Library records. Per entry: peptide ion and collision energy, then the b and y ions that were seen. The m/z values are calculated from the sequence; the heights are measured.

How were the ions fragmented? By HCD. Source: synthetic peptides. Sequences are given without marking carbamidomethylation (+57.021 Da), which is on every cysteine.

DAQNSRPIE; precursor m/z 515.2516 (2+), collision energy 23
148.060 350 y1
187.071 350 b2
261.145 20 y2
315.130 280 b3
336.657 50 b6(2+)
358.197 569 y3
385.183 130 b7(2+)
422.220 899 y7(2+)
429.173 130 b4
441.725 190 b8(2+)
457.738 100 y8(2+)
514.298 230 y4
516.205 90 b5
601.330 420 y5
672.306 519 b6
715.373 999 y6
843.432 230 y7
882.443 210 b8

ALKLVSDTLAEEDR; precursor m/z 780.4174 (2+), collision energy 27
175.119 100 y1
185.128 30 b2
290.146 70 y2
313.223 160 b3
419.188 70 y3
426.307 549 b4
525.376 380 b5
548.231 60 y4
612.408 60 b6
619.268 140 y5
688.357 669 y12(2+)
727.435 60 b7
732.352 70 y6
744.899 70 y13(2+)
828.483 30 b8
833.400 190 y7
941.567 60 b9
948.427 170 y8
1012.604 20 b10
1035.459 999 y9
1134.527 879 y10
1141.646 20 b11
1247.611 549 y11
1375.706 20 y12

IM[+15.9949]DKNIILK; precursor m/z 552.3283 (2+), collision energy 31
147.113 629 y1
260.197 719 y2
261.127 100 b2
366.191 150 b6(2+)
373.281 110 y3
495.786 999 y8(2+)
600.408 110 y5
618.292 280 b5
728.503 210 y6
731.376 579 b6
843.530 709 y7
844.460 599 b7
957.544 200 b8

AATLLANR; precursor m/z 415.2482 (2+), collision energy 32
143.081 160 b2
175.119 190 y1
244.129 140 b3
289.162 60 y2
293.687 10 y5(2+)
357.213 10 b4
360.199 480 y3
473.283 999 y4
586.367 370 y5
687.415 340 y6
758.452 40 y7

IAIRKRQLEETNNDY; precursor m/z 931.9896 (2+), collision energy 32
185.128 20 b2
411.151 10 y3
454.314 30 b4
554.851 110 b9(2+)
619.372 100 b10(2+)
669.896 10 b11(2+)
726.918 40 b12(2+)
738.510 20 b6
783.939 60 b13(2+)
839.929 10 y13(2+)
841.453 999 b14(2+)
1409.666 20 y11

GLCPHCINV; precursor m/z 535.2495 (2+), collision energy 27
118.086 490 y1
171.113 629 b2
232.129 529 y2
331.143 599 b3
642.303 340 y5
725.286 320 b6
739.356 999 y6
838.370 949 b7
899.386 829 y7
952.413 529 b8

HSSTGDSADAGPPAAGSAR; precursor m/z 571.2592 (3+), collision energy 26
225.098 10 b2
315.172 90 y7(2+)
336.633 30 b7(2+)
363.698 999 y8(2+)
372.151 50 b8(2+)
390.210 80 y4
392.209 90 y9(2+)
427.728 20 y10(2+)
429.665 130 b9(2+)
461.247 70 y5
465.183 100 b10(2+)
470.199 10 b5
493.694 80 b11(2+)
532.284 50 y6
542.221 40 b12(2+)
564.276 40 y13(2+)
585.226 80 b6
590.747 20 b13(2+)
626.265 10 b14(2+)
629.337 490 y7
672.258 90 b7
726.389 490 y8
743.295 70 b8
783.411 280 y9
854.448 60 y10
858.322 280 b9
929.360 120 b10
969.475 30 y11
986.381 390 b11

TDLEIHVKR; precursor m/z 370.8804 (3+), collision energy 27
175.119 200 y1
217.082 250 b2
270.174 390 y4(2+)
303.214 150 y2
326.716 470 y5(2+)
391.238 370 y6(2+)
402.282 300 y3
447.780 999 y7(2+)
505.293 759 y8(2+)
539.341 529 y4
652.425 350 y5
781.468 200 y6

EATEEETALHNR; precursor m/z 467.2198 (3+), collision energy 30
175.119 190 y1
201.087 130 b2
213.614 140 y3(2+)
270.156 150 y4(2+)
289.162 390 y2
302.135 50 b3
305.675 150 y5(2+)
356.198 360 y6(2+)
420.720 330 y7(2+)
426.221 999 y3
431.177 50 b4
485.241 729 y8(2+)
539.305 539 y4
549.762 400 y9(2+)
600.286 340 y10(2+)
610.342 430 y5
635.805 50 y11(2+)
711.390 460 y6
840.432 180 y7
969.475 180 y8
1098.517 20 y9